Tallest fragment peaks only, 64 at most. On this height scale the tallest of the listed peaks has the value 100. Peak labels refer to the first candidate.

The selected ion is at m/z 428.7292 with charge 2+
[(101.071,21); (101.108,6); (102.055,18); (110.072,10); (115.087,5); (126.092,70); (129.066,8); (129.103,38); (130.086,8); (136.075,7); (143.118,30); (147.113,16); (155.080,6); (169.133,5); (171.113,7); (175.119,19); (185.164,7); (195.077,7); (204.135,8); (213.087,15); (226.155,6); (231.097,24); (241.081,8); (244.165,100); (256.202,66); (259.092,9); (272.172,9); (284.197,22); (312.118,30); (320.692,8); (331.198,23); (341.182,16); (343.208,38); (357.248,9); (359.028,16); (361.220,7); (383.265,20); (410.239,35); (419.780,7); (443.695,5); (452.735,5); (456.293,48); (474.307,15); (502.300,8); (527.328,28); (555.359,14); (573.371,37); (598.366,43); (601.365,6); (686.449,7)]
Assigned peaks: 175.119 [y1 +R], 272.172 [y2 +P], 343.208 [y3 +A], 456.293 [y4 +L], 527.328 [y5 +A], 598.366 [y6 +A], 259.092 [b2 +EE], 241.081 [b2-H2O], 312.118 [b3-H2O], 102.055 [a1], 231.097 [a2]
Peptide call: EEAALAPR [very strong, 99%]
Modifications: none | Chemical formula: C36H61N11O13 | Error: -1.4 ppm | Explained intensity: 28% | Bonds covered: 6 of 7 | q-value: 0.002 | Organism: Mus musculus | Neutral mass: 855.444 Da

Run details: The sample comes from Mus musculus. Sample details: material: brain. The enzyme used for digestion was trypsin. Spectra from Q Exactive.